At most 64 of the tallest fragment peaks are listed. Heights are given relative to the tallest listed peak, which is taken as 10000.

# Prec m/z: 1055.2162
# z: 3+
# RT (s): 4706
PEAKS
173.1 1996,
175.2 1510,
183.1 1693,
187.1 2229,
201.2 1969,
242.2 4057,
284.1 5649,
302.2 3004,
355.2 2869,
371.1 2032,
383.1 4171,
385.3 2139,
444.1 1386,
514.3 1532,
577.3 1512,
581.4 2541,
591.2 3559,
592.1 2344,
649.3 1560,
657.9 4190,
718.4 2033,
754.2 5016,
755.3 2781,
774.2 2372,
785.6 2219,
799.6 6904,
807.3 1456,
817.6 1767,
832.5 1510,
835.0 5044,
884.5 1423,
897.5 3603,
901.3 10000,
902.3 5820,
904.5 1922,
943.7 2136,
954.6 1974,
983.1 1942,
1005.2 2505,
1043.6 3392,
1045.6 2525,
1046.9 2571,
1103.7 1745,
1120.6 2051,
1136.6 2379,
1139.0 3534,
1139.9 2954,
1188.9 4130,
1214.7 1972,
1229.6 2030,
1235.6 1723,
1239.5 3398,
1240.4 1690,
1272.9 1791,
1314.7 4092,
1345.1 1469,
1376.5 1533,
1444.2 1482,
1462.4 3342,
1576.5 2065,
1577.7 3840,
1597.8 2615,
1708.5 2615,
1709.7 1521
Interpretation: LQESTQTVQALQYSTVDGPLTASKDLEIK
Posterior probability: 90%
Molecular formula: C137H227N35O50
Theoretical neutral mass: 3162.6296 Da
Explained intensity: 16%
Cleavages seen: 9 of 28
Protein: Serine/threonine-protein kinase MRCK alpha (Cdc42bpa, Q3UU96)
Residues: 462-490
Taxon: Mus musculus
Peak identities:
ion	m/z
b2+	242.2
b3+	371.1
y7+	832.5
y18++	983.1
y21++	1139.0
y22++	1188.9
y11+	1214.7
y23++	1239.5
b27-NH3++ or b27-H2O++	1444.2
b14+	1577.7

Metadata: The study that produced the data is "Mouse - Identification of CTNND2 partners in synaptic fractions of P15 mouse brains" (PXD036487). The analysed material came from Mus musculus. Recorded for this sample: strain: Swiss; material: brain synaptic membrane fraction; time: postnatal day 15. Protease for the digest: trypsin. MS instrument: Orbitrap Fusion | fragmentation: HCD. Fragments were measured at unit resolution, so match them within 0.5 m/z.